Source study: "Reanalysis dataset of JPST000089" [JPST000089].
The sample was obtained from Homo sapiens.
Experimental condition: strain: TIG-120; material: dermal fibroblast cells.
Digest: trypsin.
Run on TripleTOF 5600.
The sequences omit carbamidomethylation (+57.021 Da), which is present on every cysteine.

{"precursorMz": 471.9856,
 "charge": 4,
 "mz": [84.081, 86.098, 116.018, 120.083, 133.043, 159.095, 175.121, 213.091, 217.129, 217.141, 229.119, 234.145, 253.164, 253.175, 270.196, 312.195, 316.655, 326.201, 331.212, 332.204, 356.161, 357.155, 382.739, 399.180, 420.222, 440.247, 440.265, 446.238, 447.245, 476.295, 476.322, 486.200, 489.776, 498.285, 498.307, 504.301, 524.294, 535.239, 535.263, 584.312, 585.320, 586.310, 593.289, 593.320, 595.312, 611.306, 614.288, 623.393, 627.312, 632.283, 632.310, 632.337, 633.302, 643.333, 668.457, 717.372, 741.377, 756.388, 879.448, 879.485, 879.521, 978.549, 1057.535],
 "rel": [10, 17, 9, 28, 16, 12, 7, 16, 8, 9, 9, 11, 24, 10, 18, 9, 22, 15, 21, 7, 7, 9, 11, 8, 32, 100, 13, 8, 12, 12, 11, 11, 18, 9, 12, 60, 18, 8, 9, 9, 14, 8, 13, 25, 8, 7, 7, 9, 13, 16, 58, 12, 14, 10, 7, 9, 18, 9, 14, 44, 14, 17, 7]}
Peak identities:
234.145  y2
420.222  y3
632.310  y5
316.655  y5^2
270.196  b2
504.301  b4
382.739  b6^2
879.485  b7
440.247  b7^2
978.549  b8
489.776  b8^2
627.312  b10^2
614.288  y5-H2O
253.164  b2-NH3
175.121  b3-H2O^2
229.119  int(LD)
486.200  int(PDWS)
84.081  immonium K-NH3
86.098  immonium L/I
120.083  immonium F
133.043  immonium C(cam)
Possible identities:
1) LRPHFLDVCDPDWSK, very high, 99%
Error: +7.6 ppm
Cleavages seen: 8 of 14
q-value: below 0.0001
Protein: Phospholipid phosphatase 1 (PLPP1, O14494)
Position in protein: 126-140
Species: Homo sapiens
Measured neutral mass: 1883.913 Da